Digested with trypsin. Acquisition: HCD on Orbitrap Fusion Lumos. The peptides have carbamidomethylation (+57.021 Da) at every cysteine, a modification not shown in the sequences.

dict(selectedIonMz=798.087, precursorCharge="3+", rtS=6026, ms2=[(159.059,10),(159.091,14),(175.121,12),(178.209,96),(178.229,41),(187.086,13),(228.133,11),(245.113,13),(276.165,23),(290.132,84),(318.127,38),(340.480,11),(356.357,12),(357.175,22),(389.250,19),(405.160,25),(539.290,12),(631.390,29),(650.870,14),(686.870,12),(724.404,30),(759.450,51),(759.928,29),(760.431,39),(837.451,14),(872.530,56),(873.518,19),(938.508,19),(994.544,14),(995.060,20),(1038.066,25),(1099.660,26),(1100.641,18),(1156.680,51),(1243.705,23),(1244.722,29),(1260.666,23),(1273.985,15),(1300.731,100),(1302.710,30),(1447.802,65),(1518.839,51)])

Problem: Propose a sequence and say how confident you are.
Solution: MWSIENIAFGSGGGLLQK(gg)LTR - 0.99

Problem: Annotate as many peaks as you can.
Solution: [(159.091, "immonium W"), (175.121, "y1"), (228.133, "NI internal"), (276.165, "y2"), (290.132, "a2"), (318.127, "b2"), (357.175, "IEN internal"), (389.250, "y3"), (405.160, "b3"), (631.390, "y4"), (650.870, "y12++"), (724.404, "y13++"), (759.450, "y5"), (759.928, "y14++"), (760.431, "y14++ iso1"), (872.530, "y6"), (994.544, "y18++"), (1038.066, "y19++"), (1099.660, "y9"), (1156.680, "y10"), (1243.705, "y11"), (1300.731, "y12"), (1447.802, "y13"), (1518.839, "y14")]